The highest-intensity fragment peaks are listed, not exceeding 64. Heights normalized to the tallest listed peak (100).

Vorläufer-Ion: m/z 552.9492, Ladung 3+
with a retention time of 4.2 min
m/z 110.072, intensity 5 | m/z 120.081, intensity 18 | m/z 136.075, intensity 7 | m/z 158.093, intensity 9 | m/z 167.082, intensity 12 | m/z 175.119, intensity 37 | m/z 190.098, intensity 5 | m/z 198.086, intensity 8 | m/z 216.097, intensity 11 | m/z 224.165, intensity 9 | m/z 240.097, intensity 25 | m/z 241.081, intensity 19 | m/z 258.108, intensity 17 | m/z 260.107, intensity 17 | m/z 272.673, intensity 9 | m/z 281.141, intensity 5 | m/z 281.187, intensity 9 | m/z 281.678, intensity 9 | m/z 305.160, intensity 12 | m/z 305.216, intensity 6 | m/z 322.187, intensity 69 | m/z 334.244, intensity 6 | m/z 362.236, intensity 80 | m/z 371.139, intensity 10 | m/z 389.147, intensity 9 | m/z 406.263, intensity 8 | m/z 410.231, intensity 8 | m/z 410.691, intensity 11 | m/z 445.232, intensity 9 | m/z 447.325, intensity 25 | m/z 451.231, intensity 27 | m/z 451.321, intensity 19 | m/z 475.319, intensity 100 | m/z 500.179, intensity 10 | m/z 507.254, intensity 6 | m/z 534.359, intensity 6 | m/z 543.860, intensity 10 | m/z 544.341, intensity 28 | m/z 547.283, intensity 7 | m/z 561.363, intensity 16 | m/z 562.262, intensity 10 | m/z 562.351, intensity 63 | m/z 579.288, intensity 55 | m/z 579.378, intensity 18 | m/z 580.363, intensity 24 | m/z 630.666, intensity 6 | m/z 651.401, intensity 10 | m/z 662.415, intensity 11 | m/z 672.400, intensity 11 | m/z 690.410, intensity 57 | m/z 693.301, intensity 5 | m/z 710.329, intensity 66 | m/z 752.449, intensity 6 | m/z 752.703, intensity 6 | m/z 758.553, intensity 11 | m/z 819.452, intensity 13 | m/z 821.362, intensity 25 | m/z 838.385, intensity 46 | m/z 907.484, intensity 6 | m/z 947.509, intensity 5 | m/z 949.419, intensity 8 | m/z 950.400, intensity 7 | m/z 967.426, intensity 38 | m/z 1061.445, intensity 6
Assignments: Imm-F at 120.08 | y(1)-NH3 at 158.09 | y(1) at 175.12 | SQ-H2O internal at 198.09 | SQ internal at 216.10 | QE-H2O internal at 240.10 | QE internal at 258.11 | QM internal at 260.11 | y(4)-H2O^2 at 281.14 | y(2)-NH3 at 305.16 | cleaved tag at 305.22 | y(2) at 322.19 | a(1) at 334.24 | b(1) at 362.24 | EQM-H2O internal at 371.14 | EQM internal at 389.15 | y(6)-H2O^2 at 410.69 | a(2) at 447.33 | y(3) at 451.23 | b(2) at 475.32 | a(3) at 534.36 | b(3)-H2O at 544.34 | y(4)-NH3 at 562.26 | b(3) at 562.35 | y(4) at 579.29 | a(4) at 662.42 | b(4)-H2O at 672.40 | b(4) at 690.41 | y(5)-NH3 at 693.30 | y(5) at 710.33 | b(5) at 819.45 | y(6)-NH3 at 821.36 | y(6) at 838.39 | b(6) at 947.51 | y(7)-H2O at 949.42 | y(7)-NH3 at 950.40 | y(7) at 967.43
Plausible peptides:
1) (+304.21)-GISQEQMQEFR	99%
Modifications: a TMTpro tag on the N-terminus
Elemental formula: C64[13C]7H114N18[15N]2O23S
Theoretical neutral mass: 1655.8262 Da
Precursor error: -0.3 ppm
Share of listed intensity explained: 78%
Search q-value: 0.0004
From protein: Alpha-actinin-4 (ACTN4, O43707)
Species: Homo sapiens
Neutral mass: 1655.826 Da

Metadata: Organism: Homo sapiens. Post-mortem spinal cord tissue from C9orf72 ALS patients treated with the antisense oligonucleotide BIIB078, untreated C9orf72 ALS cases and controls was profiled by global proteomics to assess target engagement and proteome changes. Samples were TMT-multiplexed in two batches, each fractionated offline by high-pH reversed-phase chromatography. Peptides were generated by digestion with trypsin. Tandem mass spectra were obtained on Orbitrap Astral by means of HCD fragmentation.